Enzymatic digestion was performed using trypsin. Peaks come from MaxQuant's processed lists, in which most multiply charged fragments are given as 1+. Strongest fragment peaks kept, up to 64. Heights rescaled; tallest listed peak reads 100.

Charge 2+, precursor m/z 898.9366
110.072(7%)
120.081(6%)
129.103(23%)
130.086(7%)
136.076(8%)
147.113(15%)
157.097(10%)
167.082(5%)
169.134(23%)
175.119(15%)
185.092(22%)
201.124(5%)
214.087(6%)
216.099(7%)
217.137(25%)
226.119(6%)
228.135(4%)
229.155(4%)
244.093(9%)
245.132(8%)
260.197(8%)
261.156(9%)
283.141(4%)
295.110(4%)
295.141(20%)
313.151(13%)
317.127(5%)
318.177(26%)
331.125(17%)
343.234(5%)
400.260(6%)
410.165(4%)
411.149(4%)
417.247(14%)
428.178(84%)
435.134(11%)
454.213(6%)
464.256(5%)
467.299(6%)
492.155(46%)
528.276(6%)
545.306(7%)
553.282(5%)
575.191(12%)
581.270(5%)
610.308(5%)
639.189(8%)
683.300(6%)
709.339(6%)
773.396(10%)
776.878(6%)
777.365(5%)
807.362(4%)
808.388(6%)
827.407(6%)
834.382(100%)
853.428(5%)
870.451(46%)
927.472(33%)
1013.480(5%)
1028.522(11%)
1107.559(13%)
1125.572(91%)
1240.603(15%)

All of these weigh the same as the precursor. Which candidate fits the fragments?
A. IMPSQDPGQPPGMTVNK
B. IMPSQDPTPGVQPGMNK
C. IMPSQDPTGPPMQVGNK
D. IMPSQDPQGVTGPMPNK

C, sequence IMPSQDPTGPPMQVGNK. Ion types: b and y; matched: 7 for A, 9 for B, 13 for C and 7 for D.

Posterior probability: 0.99
What each peak is: y11 1125.572, int PSQD 428.178, y8 870.451, y9 927.472, y3 318.177, a2 217.137, y1-H2O 129.103, int PSQ-H2O 295.141, int SQD 331.125, y1 147.113, y12 1240.603, y4 417.247, int PSQ 313.151, y11-H2O 1107.559, y10 1028.522, y7 773.396, y2 261.156, b2 245.132, y1-NH3 130.086, y5 545.306, int PPMQ 454.213, y5-NH3 528.276, y15 2+ 776.878, int PPMQV 553.282, y8-NH3 853.428